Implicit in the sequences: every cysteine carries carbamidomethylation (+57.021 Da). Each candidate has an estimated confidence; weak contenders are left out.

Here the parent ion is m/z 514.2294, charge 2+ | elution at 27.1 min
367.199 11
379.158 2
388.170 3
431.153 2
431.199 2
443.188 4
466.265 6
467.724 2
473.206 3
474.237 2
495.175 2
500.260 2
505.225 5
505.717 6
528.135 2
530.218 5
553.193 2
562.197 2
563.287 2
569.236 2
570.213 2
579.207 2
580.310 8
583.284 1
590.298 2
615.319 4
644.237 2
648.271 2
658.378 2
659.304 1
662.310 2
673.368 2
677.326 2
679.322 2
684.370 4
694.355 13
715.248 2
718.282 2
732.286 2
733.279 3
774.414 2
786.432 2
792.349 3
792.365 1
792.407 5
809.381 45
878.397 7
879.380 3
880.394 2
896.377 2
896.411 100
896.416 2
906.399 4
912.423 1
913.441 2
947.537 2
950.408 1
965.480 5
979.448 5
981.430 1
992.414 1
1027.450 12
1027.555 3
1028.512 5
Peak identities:
- 367.20: y_3 +GYK
- 466.27: y_4 +V
- 580.31: y_5 +N
- 694.36: y_6 +N
- 809.38: y_7 +D
- 896.41: y_8 +S
- 562.20: b_5
- 718.28: b_7 +VG
- 563.29: y_5-NH3
- 677.33: y_6-NH3
- 792.35: y_7-NH3
- 878.40: y_8-H2O
- 879.38: y_8-NH3
- 644.24: b_6-NH3
- 505.23: precursor-H2O^2+
- 505.72: precursor-NH3^2+
- 1027.45: precursor
- 431.15: int. SDNN
- 443.19: int. DNNV
Proposed peptides:
#1 MSDNNVGYK	0.99
PTMs: none; Elemental formula: C42H66N12O16S; Theoretical neutral mass: 1026.4440 Da; Explained intensity: 68%; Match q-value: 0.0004; Neutral mass: 1026.444 Da

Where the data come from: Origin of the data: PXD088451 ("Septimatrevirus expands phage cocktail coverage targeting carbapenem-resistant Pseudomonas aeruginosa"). Septimatrevirus and Pbunavirus phages were isolated and characterized for host range against carbapenem-resistant Pseudomonas aeruginosa, cytotoxicity and cocktail stability. Proteomics was used to characterize a purified phage preparation (virion proteins); a single run is deposited. Enzyme: trypsin. Source instrument: timsTOF HT.